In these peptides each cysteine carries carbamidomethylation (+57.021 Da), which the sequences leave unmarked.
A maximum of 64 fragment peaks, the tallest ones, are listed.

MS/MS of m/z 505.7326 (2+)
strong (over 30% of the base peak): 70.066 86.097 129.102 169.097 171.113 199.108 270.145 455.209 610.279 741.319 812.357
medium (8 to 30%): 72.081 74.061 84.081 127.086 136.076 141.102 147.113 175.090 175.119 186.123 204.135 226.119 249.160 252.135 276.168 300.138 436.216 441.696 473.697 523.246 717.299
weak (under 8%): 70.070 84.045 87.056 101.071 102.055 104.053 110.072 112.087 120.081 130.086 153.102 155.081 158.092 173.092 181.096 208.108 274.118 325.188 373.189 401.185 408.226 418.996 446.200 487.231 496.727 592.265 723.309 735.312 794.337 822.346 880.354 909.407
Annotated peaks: 175.119: y1 +R, 436.216: y4 +SSS, 523.246: y5 +S, 610.279: y6 +S, 741.319: y7 +M, 812.357: y8 +A, 909.407: y9 +P, 455.209: y9++, 199.108: b2 +TP, 270.145: b3 +A, 401.185: b4 +M, 158.092: y1-NH3, 592.265: y6-H2O, 723.309: y7-H2O, 446.200: y9-H2O++, 181.096: b2-H2O, 252.135: b3-H2O, 74.061: a1, 171.113: a2, 373.189: a4, 496.727: precursor-H2O++, 141.102: int(PA-CO), 169.097: int(PA), 300.138: int(PAM), 70.066: imm P, 104.053: imm M, 112.087: imm R-NH3
What it could be:
1. TPAMSSSSSR (99%)
Modifications: none
Chemical formula: C38H67N13O17S
Monoisotopic mass: 1009.4499 Da
Backbone bonds with an ion: 7 of 9
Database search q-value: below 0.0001
From protein: Transcription factor E3 (Tfe3, Q64092)
Organism: Mus musculus
Precursor neutral mass: 1009.451 Da
Order not shown by the fragments: none

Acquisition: The sample under study is from Mus musculus. Enzyme: trypsin. The experiment used Q Exactive Plus as its mass spectrometer.